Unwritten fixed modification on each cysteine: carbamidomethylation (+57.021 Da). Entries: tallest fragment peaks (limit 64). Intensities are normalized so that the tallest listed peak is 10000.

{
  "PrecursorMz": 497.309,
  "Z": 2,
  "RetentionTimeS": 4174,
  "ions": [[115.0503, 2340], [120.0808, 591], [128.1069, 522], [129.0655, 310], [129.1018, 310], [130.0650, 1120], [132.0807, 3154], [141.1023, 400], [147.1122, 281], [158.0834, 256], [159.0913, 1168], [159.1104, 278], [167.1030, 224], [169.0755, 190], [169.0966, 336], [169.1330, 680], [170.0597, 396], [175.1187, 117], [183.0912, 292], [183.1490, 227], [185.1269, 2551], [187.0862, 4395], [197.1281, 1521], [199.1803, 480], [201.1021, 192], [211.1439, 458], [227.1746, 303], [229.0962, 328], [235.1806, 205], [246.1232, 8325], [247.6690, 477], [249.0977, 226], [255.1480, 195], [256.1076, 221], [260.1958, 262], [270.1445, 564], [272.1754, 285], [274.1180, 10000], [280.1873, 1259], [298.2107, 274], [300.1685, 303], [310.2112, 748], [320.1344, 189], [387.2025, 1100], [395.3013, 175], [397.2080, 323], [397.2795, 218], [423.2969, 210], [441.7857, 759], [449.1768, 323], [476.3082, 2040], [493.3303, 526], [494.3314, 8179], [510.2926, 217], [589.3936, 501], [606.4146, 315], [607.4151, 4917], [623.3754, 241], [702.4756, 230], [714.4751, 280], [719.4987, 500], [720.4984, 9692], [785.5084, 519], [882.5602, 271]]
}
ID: SWLLPVIR[+10.0083], almost certain
Elemental formula: C42[13C]6H78N8[15N]4O10; Explained intensity: 67%; Cleavages seen: 6 of 7; Taxon: Homo sapiens; Precursor neutral mass: 992.603 Da
Peaks accounted for:
y(1) 185.1269
y(2) 298.2107
y(3) 397.2795
y(4) 494.3314
y(4)²⁺ 247.6690
y(5) 607.4151
y(6) 720.4984
b(2) 274.1180
b(3) 387.2025
b(2)-H2O 256.1076
a(2) 246.1232
internal-PV-CO 169.1330
internal-LP-CO 183.1490
internal-PV 197.1281
internal-LL-CO 199.1803
internal-LP 211.1439
internal-LL 227.1746
internal-WL-CO 272.1754
internal-WL 300.1685
internal-LPV 310.2112
internal-LLPV 423.2969
W immonium 159.0913

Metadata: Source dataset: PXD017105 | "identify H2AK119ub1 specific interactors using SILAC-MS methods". The sample was obtained from Homo sapiens. Conditions of this sample: strain: HEK293T; material: nuclear extract pull-down; extract: mononucleosome pull-down, in-gel digest; bait: H2AK119ub1 mononucleosome and unmodified H2A mononucleosome mixed. Protease for the digest: trypsin. Instrument used: Q Exactive. Fragmentation used: HCD.